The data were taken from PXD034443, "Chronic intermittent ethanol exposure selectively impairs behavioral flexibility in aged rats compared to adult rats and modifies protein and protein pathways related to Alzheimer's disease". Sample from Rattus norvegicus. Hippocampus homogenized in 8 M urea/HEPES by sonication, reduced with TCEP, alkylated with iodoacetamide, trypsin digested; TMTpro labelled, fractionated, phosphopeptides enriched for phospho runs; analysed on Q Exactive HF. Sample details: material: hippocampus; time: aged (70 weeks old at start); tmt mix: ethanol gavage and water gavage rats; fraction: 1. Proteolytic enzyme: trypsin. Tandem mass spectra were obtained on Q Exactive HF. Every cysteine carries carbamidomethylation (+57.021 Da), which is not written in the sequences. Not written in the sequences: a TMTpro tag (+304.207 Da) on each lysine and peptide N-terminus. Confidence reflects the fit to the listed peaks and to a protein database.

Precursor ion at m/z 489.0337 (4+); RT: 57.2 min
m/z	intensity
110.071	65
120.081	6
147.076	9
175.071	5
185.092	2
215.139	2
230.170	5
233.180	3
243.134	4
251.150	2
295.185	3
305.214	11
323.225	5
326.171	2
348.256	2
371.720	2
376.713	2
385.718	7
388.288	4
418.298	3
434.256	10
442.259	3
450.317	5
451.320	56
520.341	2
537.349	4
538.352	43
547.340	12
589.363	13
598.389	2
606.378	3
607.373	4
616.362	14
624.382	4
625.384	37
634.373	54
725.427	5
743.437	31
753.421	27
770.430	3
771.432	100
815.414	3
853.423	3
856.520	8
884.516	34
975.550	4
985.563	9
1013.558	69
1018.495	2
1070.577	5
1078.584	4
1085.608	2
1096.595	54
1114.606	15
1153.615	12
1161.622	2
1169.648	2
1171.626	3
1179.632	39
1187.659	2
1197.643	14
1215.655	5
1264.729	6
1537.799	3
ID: ELSHLETTISSK
Certainty: 99%
PTMs: only the fixed ones
Mass error: -0.9 ppm
Intensity explained: 80%
Bond coverage: 11 of 11
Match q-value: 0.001
Protein: Tyrosine-protein phosphatase non-receptor type substrate 1 (Sirpa, P97710)
Protein positions: 192-203
Fragment annotation: 110.071 is imm H, 147.076 is internal SS-CO, 175.071 is internal SS, 215.139 is internal TI, 243.134 is internal LE, 251.150 is internal HL, 305.214 is intact tag, 434.256 is b1, 451.320 is y1, 520.341 is y2-H2O, 538.352 is y2, 547.340 is b2, 606.378 is a3, 607.373 is y3-H2O, 616.362 is b3-H2O, 625.384 is y3, 634.373 is b3, 743.437 is a4, 753.421 is b4-H2O, 771.432 is b4, 856.520 is a5, 884.516 is b5, 985.563 is a6, 1013.558 is b6, 1096.595 is b7-H2O, 1114.606 is b7, 1187.659 is a8, 1197.643 is b8-H2O, 1215.655 is b8